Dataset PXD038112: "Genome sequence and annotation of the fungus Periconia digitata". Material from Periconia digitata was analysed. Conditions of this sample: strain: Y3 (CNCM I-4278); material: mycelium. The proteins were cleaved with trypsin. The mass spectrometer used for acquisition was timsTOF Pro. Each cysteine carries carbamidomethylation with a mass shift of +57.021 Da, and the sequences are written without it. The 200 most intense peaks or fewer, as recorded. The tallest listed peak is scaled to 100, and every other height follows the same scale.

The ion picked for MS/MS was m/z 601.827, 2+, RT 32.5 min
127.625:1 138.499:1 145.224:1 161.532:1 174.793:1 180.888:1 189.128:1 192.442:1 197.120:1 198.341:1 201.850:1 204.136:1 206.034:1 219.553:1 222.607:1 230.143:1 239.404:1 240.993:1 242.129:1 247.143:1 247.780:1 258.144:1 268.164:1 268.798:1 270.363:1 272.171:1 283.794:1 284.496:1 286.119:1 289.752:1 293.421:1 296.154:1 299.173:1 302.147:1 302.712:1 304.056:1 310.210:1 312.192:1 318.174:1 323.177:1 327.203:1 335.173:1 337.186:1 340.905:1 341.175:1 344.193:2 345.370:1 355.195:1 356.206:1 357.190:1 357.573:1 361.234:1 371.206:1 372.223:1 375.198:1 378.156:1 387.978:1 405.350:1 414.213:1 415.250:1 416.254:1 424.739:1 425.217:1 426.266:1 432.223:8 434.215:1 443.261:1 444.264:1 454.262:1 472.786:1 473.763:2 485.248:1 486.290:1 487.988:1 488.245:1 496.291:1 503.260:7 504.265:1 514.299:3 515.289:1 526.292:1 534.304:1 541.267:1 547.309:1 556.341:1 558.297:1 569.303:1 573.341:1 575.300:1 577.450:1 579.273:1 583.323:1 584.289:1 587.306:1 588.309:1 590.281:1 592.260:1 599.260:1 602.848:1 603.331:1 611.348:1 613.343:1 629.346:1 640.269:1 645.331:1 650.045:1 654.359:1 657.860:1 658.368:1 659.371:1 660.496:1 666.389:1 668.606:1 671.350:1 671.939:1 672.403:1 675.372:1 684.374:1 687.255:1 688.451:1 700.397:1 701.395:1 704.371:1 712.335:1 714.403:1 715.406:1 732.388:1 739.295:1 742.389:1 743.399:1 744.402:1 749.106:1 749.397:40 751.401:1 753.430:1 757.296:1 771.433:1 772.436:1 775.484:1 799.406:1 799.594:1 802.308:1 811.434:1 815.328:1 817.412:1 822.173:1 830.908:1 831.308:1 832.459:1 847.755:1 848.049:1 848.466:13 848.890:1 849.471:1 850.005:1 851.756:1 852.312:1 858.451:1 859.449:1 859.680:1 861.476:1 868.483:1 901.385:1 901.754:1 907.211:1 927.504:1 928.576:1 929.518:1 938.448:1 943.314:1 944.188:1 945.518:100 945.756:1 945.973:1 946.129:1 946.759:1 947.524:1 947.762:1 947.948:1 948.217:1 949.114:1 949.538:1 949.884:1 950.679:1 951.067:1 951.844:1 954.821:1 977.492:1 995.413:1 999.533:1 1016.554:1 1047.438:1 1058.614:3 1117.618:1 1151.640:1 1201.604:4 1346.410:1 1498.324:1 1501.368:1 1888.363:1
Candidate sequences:
1) SGIPVFVAPMGK (confident, 99%)
Modified residues: none
Elemental formula: C56H91N13O14S
Calculated monoisotopic mass: 1201.6529 Da
Explained intensity: 86%
Measured neutral mass: 1201.639 Da
Order not shown by the fragments: S1-G2, F6-V7, G11-K12
Ions assigned:
- y2, 204.136
- int(VF), 247.143
- b3, 258.144
- int(GIP), 268.164
- int(PMG), 286.119
- int(IPV), 310.210
- a4, 327.203
- y3, 335.173
- b4-H2O, 337.186
- int(PVF), 344.193
- b4, 355.195
- y7 2+, 375.198
- y4-H2O, 414.213
- y8 2+, 424.739
- a5, 426.266
- y4, 432.223
- int(PVFV), 443.261
- int(PVFV) isotope, 444.264
- b5, 454.262
- y5, 503.260
- y5 isotope, 504.265
- int(PVFVA), 514.299
- b6-H2O, 583.323
- int(PVFVAP), 611.348
- a7, 672.403
- b7, 700.397
- b7 isotope, 701.395
- y7, 749.397
- b8-H2O, 753.430
- b8, 771.433
- b8 isotope, 772.436
- y8, 848.466
- y8 isotope, 849.471
- b9, 868.483
- y9, 945.518
- b10, 999.533
- y10, 1058.614